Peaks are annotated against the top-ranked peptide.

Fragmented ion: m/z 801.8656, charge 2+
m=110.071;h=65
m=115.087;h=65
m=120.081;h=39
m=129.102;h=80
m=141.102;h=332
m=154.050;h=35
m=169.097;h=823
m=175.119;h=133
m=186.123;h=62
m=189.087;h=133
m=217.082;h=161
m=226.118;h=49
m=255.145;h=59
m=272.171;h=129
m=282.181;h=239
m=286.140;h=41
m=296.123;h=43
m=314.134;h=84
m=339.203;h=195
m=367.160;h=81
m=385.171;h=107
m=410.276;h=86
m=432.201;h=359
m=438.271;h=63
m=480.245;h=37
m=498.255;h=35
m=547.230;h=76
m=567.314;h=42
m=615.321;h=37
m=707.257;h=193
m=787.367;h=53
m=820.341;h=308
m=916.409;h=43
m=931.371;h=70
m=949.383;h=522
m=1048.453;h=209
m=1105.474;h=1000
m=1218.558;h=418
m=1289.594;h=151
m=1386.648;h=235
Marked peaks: internal PA-CO = 141.102, internal PA = 169.097, y1 = 175.119, a2 = 189.087, b2 = 217.082, y2-NH3 = 255.145, y2 = 272.171, internal PAL = 282.181, a3 = 286.140, b3-H2O = 296.123, b3 = 314.134, internal PALG = 339.203, b4-H2O = 367.160, b4 = 385.171, y3 = 432.201, internal PALGV = 438.271, b5-H2O = 480.245, b5 = 498.255, y4 = 547.230, internal PALGVE = 567.314, y5 = 707.257, y6 = 820.341, y7-H2O = 931.371, y7 = 949.383, y8 = 1048.453, y9 = 1105.474, y10 = 1218.558, y11 = 1289.594, y12 = 1386.648
Leading candidate: SEPALGVELC(+57.02)DC(+57.02)PR, probability 0.99
Modifications: carbamidomethylation on C10 and carbamidomethylation on C12
Molecular formula: C65H107N19O24S2
Share of listed intensity explained: 91%
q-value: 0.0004
Neutral mass: 1601.717 Da
Residues whose order the peaks leave open: S1-E2

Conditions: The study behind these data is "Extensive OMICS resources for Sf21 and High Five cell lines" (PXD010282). Species listed for the study: Spodoptera frugiperda and Trichoplusia ni. The sample: strain: Sf21; material: cells; extract: tryptic peptides, high pH reversed-phase prefractionated; method: MaxQuant Andromeda peak list, HCD FTMS. Proteolytic enzyme: trypsin. Fragments with a clear isotope pattern were recalculated as singly charged ions.